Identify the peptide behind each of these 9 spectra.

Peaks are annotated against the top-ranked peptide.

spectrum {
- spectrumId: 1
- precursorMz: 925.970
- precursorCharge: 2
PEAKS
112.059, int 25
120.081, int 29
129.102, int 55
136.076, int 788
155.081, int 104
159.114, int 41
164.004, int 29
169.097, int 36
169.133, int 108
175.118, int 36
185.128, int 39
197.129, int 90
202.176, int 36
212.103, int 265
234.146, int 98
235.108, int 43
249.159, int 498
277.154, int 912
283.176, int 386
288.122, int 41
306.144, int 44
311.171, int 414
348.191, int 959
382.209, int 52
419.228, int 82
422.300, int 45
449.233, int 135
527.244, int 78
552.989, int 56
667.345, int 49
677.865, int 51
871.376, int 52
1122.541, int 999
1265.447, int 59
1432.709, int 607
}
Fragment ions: 234.146 y2, 449.233 y4, 667.345 y6, 1122.541 y10, 1432.709 y14, 277.154 b2, 348.191 b3, 419.228 b4, 129.102 y1-H2O, 249.159 a2, 155.081 PG internal, 169.097 AP internal, 169.133 VP-CO internal, 185.128 LA internal, 197.129 VP internal, 212.103 PGG internal, 235.108 FS internal, 306.144 AFS internal, 311.171 PGGV internal, 527.244 PTQEA internal, 120.081 Imm-F, 136.076 Imm-Y
Top candidate: YLAAPGGVPTQEAFSQSK - fairly high, 90%
Mods: none
Order not shown by the fragments: Y1-L2, P5-V8, P9-E12, A13-F14, S15-Q16, S17-K18

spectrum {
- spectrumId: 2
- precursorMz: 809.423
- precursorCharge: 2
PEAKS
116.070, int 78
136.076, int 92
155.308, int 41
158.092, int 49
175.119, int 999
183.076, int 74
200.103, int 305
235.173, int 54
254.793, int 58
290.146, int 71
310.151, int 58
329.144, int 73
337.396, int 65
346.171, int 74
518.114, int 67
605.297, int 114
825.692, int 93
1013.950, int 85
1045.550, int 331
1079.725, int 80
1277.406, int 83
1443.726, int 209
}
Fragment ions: 175.119 y1, 290.146 y2, 605.297 y5, 200.103 b2, 329.144 b3, 1443.726 b13, 158.092 y1-NH3, 1045.550 y9-NH3, 183.076 b2-NH3
Top candidate: AQEQVLSTRPFADR - fairly high, 90%
Mods: none
Order not shown by the fragments: A1-Q2, Q4-R9, P10-A12

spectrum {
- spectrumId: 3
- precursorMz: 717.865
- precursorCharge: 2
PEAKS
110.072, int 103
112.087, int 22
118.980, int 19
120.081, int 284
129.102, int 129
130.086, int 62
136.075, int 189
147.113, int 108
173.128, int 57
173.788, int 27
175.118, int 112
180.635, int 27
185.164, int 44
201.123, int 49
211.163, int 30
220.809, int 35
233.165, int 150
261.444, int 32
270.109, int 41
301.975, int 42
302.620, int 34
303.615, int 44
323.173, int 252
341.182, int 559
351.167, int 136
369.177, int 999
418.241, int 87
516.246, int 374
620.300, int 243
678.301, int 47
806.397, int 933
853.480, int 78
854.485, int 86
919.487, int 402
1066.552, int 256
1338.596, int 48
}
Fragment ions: 147.113 y1, 418.241 y3, 620.300 y5, 806.397 y7, 919.487 y8, 1066.552 y9, 270.109 b3, 369.177 b4, 516.246 b5, 129.102 y1-H2O, 130.086 y1-NH3, 351.167 b4-H2O, 341.182 a4, 173.128 TV-CO internal, 201.123 TV internal, 112.087 Imm-R-NH3, 120.081 Imm-F
Top candidate: (pyro)-QGTVFISVSDRDK - high, 99%
Mods: cyclisation to pyroglutamate on the N-terminus
Order not shown by the fragments: Q1-T3, S7-V8, S9-D10, R11-D12

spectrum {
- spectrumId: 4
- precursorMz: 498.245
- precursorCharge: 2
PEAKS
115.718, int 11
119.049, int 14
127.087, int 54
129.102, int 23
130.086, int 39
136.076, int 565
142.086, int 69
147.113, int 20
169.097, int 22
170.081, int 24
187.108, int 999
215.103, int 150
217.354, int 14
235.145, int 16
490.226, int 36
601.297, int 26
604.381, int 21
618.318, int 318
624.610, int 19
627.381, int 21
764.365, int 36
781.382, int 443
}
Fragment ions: 147.113 y1, 618.318 y5, 781.382 y6, 215.103 b2, 129.102 y1-H2O, 130.086 y1-NH3, 601.297 y5-NH3, 764.365 y6-NH3, 187.108 a2, 136.076 Imm-Y
Top candidate: DVYGEREK - fairly high, 90%
Mods: none
Order not shown by the fragments: D1-V2, G4-E7

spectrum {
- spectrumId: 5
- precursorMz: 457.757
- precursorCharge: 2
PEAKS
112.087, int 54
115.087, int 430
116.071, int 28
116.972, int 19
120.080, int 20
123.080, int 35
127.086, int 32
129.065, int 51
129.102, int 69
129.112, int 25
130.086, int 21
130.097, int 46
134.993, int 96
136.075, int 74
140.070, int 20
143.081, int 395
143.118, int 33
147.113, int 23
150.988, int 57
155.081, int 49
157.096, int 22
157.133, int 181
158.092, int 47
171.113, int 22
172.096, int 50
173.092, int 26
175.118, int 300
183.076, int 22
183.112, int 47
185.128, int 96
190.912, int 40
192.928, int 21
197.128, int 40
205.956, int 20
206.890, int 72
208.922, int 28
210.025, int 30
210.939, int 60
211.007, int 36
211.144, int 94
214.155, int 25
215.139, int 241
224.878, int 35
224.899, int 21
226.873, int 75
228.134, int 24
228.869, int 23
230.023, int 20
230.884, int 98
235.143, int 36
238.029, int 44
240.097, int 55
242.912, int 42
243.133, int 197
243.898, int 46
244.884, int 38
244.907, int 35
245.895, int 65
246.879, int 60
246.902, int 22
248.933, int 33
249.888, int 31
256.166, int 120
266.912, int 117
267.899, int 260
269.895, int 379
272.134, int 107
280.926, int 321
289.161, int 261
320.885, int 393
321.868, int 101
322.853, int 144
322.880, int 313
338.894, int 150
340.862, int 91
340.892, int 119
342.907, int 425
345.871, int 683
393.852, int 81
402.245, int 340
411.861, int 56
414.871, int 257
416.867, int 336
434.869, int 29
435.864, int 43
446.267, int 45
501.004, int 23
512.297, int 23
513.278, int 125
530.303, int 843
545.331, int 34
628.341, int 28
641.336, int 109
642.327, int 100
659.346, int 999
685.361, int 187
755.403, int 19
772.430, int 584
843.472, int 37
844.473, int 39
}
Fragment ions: 175.118 y1, 289.161 y2, 402.245 y3, 530.303 y4, 659.346 y5, 772.430 y6, 843.472 y7, 143.081 b2, 256.166 b3, 158.092 y1-NH3, 272.134 y2-NH3, 512.297 y4-H2O, 513.278 y4-NH3, 641.336 y5-H2O, 755.403 y6-NH3, 115.087 a2, 112.087 Imm-R-NH3, 129.112 Imm-R, 844.473 y7 13C
Top candidate: AALEQINR - high, 99%
Mods: none
Order not shown by the fragments: none

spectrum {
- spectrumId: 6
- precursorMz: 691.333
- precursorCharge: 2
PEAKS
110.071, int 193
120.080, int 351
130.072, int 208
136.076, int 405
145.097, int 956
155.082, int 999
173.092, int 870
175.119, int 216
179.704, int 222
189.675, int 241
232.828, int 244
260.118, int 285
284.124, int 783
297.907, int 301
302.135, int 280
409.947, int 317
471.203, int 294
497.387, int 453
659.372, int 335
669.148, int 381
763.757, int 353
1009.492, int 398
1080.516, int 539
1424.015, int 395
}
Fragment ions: 1009.492 y9, 1080.516 y10, 173.092 b2, 302.135 b3, 155.082 b2-H2O, 284.124 b3-H2O, 145.097 a2, 136.076 Imm-Y
Top candidate: ATEASADYQGLQK - fairly high, 90%
Mods: none
Order not shown by the fragments: A1-T2, S5-K13

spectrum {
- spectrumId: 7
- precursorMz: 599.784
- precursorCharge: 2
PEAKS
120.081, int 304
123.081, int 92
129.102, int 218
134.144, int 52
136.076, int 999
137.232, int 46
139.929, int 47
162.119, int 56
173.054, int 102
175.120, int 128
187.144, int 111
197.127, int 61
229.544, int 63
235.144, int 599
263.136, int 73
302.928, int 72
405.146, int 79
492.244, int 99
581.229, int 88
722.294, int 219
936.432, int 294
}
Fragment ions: 175.120 y1, 492.244 y4, 722.294 y6, 936.432 y8, 235.144 a2, 136.076 Imm-Y
Top candidate: VYTIDDESTR - fairly high, 90%
Mods: none
Order not shown by the fragments: V1-Y2, T3-I4, E7-T9

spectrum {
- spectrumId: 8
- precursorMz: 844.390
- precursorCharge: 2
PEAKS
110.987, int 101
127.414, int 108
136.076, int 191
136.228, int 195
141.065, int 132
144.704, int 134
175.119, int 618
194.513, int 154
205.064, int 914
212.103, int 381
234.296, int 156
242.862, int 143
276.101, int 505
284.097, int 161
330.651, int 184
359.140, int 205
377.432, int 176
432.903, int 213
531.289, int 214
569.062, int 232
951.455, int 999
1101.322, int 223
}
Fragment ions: 175.119 y1, 531.289 y5, 951.455 y9, 205.064 b2, 276.101 b3, 141.065 b2-CH4SO, 212.103 b3-CH4SO, 359.140 b4-H2O, 136.076 Imm-Y
Top candidate: M(ox)GATFNVYGAEGGIER - fairly high, 90%
Mods: oxidation on M1
Order not shown by the fragments: M1-G2, T4-V7, Y8-E11, G12-E15

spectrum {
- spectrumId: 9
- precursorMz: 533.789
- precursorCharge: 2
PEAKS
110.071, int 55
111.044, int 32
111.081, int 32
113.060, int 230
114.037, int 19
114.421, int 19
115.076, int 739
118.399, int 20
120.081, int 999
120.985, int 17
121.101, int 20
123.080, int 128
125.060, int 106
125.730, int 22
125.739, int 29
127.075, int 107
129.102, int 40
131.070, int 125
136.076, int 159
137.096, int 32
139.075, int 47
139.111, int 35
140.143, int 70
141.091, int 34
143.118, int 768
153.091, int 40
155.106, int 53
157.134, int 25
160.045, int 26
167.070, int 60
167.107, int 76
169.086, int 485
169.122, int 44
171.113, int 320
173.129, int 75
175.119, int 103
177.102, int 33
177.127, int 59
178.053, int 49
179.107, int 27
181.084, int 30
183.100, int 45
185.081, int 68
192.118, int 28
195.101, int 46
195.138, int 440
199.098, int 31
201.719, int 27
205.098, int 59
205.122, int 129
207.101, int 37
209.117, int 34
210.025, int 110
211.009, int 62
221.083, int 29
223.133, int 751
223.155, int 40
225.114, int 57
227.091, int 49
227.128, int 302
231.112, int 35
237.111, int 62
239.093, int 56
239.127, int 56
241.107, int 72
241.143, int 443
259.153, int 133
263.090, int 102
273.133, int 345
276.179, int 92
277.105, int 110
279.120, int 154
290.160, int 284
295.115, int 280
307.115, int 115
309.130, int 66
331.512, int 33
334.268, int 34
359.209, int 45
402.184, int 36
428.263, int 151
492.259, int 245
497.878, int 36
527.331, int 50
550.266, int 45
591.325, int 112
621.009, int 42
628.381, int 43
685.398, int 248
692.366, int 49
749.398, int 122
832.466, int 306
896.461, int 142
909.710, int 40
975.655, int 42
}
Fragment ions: 175.119 y1, 492.259 y4, 591.325 y5, 692.366 y6, 749.398 y7, 896.461 y8, 171.113 b2, 428.263 y4-CH4SO, 527.331 y5-CH4SO, 628.381 y6-CH4SO, 685.398 y7-CH4SO, 832.466 y8-CH4SO, 143.118 a2, 120.081 Imm-F
Top candidate: AVFGTVGM(ox)IR - high, 99%
Mods: oxidation on M8
Order not shown by the fragments: A1-V2, G7-I9

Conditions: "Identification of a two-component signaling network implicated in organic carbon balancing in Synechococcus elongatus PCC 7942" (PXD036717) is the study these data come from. Sample origin: Synechococcus elongatus PCC 7942 = FACHB-805. The digest was prepared with trypsin. Recorded on Q Exactive. Fragment m/z values are singly charged equivalents where a charge could be assigned, and as recorded otherwise.